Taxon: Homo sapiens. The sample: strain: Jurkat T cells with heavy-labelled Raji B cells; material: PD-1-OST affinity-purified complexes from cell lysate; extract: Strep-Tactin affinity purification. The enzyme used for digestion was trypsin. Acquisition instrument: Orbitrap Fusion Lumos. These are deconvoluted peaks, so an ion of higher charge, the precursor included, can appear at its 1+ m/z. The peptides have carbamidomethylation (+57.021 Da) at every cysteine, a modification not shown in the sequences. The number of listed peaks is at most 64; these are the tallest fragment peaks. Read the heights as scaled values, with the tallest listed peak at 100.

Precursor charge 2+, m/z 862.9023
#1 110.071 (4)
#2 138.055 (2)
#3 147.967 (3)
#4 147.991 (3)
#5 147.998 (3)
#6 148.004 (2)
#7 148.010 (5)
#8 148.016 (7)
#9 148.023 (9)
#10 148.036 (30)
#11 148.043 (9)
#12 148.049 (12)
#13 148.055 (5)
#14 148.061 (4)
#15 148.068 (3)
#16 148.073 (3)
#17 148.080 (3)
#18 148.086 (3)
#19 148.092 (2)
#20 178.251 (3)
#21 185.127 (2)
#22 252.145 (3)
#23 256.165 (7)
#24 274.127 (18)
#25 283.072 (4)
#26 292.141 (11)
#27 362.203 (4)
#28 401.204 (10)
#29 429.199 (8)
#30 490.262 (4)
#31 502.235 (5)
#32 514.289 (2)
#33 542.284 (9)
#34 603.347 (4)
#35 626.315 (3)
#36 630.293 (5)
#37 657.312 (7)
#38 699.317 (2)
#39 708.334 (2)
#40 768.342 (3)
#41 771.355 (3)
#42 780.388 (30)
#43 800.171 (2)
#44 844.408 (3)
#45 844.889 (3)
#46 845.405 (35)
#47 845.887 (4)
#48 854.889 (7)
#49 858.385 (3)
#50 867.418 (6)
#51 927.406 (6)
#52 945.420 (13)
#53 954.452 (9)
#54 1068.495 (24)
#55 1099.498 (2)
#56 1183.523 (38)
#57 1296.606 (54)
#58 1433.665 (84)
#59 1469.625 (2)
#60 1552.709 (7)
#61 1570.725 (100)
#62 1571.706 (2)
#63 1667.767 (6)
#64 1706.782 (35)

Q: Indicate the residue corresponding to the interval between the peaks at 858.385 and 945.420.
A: Taking the difference yields 87.035, in agreement with serine (S), residue mass 87.032.

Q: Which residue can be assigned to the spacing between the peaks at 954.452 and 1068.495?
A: The peaks are 114.043 apart, matching asparagine (N) with residue mass 114.043.

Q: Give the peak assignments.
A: y1 = 185.13; y2 = 256.17; y6 = 626.32; y8 = 780.39; y9 = 867.42; y10 = 954.45; y11 = 1068.50; y12 = 1183.52; y13 = 1296.61; y14 = 1433.67; y15 = 1570.73; y16 = 1667.77; b3 = 292.14; b4 = 429.20; b5 = 542.28; b6 = 657.31; b7 = 771.36; b8 = 858.39; b9 = 945.42; b11 = 1099.50; y14-H2O^2 = 708.33; y15-H2O = 1552.71; b3-H2O = 274.13; b9-H2O = 927.41; a4 = 401.20; a5 = 514.29; imm H = 110.07

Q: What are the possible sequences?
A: {"GPHHLDNSSPGPGSEAR[Label:13C(6)15N(4)]": "very high"}